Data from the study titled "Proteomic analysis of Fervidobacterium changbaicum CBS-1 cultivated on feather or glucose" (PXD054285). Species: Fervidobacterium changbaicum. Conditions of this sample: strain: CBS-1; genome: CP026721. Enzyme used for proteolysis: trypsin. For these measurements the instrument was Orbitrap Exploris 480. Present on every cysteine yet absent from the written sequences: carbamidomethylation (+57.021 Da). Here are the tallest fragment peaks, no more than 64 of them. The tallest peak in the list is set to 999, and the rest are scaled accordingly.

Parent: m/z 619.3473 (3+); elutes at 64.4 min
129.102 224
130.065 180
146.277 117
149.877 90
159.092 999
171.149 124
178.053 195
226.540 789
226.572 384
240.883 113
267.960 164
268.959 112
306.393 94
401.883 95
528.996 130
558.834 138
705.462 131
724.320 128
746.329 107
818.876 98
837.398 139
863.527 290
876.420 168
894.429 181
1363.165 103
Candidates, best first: {"AVHEASELGVSALLFGKK": "90%"}
Chemical formula: C84H138N22O25
Theoretical neutral mass: 1855.0203 Da
Explained intensity: 24%
What each peak is: y6 = 705.462, y8 = 863.527, b7 = 724.320, b8 = 837.398, b9 = 894.429, y1-18 = 129.102, b9-18 = 876.420